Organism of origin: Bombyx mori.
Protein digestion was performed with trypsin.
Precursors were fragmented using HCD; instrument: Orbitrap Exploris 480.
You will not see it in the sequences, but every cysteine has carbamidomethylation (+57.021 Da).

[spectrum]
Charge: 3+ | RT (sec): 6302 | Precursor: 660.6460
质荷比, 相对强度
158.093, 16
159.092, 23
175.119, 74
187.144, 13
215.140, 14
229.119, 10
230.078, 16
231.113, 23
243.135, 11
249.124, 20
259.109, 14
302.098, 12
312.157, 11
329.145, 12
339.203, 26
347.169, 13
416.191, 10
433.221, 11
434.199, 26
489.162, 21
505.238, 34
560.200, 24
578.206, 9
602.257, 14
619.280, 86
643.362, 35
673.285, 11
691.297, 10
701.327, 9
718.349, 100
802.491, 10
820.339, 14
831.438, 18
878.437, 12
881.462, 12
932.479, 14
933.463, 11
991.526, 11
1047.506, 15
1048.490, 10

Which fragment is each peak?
[(175.119, "y1"), (347.169, "y3"), (434.199, "y4"), (505.238, "y5"), (619.280, "y6"), (718.349, "y7"), (831.438, "y8"), (932.479, "y9"), (1047.506, "y10"), (578.206, "b5"), (691.297, "b6"), (820.339, "b7"), (158.093, "y1-NH3"), (416.191, "y4-H2O"), (602.257, "y6-NH3"), (701.327, "y7-NH3"), (259.109, "b2-H2O"), (489.162, "b4-H2O"), (560.200, "b5-H2O"), (673.285, "b6-H2O"), (249.124, "a2"), (187.144, "internal-TI-CO"), (215.140, "internal-TI"), (229.119, "internal-LD"), (243.135, "internal-LE"), (302.098, "internal-N[Deamidated]DA")]

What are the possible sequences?
- EFN[Deamidated]DALELDTIVNASGDR (prob. 95%)

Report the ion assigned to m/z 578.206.
The ion at m/z 578.206 is b5, corresponding to the first 5 residues (EFNDA), charge 1+.

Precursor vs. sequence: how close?
Against the calculated m/z of 660.6446, the error is +2.1 ppm.

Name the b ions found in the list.
b5, b6 and b7.

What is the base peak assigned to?
That's y7 at m/z 718.349, in other words the last 7 residues (VNASGDR), charge 1+.